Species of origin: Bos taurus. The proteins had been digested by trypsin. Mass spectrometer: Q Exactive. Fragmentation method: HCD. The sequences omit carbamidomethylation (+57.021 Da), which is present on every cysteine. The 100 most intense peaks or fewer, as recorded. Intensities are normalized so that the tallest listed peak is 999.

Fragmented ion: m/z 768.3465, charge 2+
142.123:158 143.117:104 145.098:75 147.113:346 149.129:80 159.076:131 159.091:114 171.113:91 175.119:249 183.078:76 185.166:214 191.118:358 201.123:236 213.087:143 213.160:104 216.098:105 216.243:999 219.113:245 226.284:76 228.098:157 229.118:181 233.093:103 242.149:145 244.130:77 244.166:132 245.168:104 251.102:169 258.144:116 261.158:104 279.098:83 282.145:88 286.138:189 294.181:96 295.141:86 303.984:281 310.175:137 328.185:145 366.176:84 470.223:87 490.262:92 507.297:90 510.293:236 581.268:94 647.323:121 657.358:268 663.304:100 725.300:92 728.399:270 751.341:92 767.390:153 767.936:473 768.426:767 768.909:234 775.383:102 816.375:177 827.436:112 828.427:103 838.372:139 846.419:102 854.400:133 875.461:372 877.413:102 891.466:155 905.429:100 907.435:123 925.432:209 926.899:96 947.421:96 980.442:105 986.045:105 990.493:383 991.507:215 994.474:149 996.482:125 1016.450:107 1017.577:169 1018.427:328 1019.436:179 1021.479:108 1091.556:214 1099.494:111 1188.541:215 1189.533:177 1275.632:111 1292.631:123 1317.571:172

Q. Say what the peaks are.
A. y1 +K = 147.113, y2 +F = 294.181, y6 = 816.375, y8 +SD = 1018.427, y10 +GL = 1188.541, y11 +E = 1317.571, b2 +AF = 219.113, a2 = 191.118, y8 isotope = 1019.436

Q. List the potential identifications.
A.
1) AFEGLSDFCNTFK	very strong
Looks chimeric with: GTSVDGHSLASSNTDFAFSLYK/3 at m/z 768.70, with b2 = 159.076, y2 = 310.175, y4 = 510.293, y5 = 657.358, y6 = 728.399, b9 = 854.400, y7 = 875.461, b10 = 925.432, y8 = 990.493, b12 = 1099.494